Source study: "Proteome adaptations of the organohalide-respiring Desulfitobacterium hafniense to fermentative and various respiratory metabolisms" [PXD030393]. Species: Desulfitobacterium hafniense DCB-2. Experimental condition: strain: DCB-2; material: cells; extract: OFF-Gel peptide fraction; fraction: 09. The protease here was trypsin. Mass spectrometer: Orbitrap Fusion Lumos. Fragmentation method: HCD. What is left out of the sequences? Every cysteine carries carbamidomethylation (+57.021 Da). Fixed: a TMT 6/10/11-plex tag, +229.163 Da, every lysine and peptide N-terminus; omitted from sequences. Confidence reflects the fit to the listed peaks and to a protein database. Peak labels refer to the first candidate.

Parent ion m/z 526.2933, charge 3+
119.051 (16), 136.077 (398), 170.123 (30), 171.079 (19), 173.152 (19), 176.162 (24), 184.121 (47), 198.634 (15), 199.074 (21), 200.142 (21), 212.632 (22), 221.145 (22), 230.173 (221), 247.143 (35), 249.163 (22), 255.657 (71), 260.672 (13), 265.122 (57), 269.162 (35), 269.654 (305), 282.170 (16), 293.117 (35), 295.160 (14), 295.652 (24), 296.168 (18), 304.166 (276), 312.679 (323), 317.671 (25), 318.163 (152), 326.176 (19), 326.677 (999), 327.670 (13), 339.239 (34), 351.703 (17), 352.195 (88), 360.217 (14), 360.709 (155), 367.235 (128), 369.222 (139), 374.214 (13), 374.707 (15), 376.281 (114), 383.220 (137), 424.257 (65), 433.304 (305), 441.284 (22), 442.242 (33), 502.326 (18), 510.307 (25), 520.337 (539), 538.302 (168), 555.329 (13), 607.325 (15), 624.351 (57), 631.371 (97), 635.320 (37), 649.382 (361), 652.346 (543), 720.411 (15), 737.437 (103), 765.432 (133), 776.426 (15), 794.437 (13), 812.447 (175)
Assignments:
376.281 → y1 +K
433.304 → y2 +G
520.337 → y3 +S
260.672 → y3++
649.382 → y4 +E
812.447 → y5 +Y
367.235 → b1 +H
184.121 → b1++
424.257 → b2 +G
212.632 → b2++
538.302 → b3 +N
269.654 → b3++
652.346 → b4 +N
326.677 → b4++
765.432 → b5 +L
383.220 → b5++
502.326 → y3-H2O
631.371 → y4-H2O
794.437 → y5-H2O
635.320 → b4-NH3
317.671 → b4-H2O++
318.163 → b4-NH3++
374.214 → b5-H2O++
374.707 → b5-NH3++
339.239 → a1
510.307 → a3
624.351 → a4
737.437 → a5
265.122 → int YE-CO
293.117 → int YE
136.077 → immonium Y
230.173 → intact tag
Proposed peptide: HGNNLYESGK
Match confidence: near certain
Mods: only the fixed ones; Error: +10.7 ppm; Cleavages seen: 9 of 9; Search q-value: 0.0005; Precursor neutral mass: 1575.858 Da; Order taken from the database: none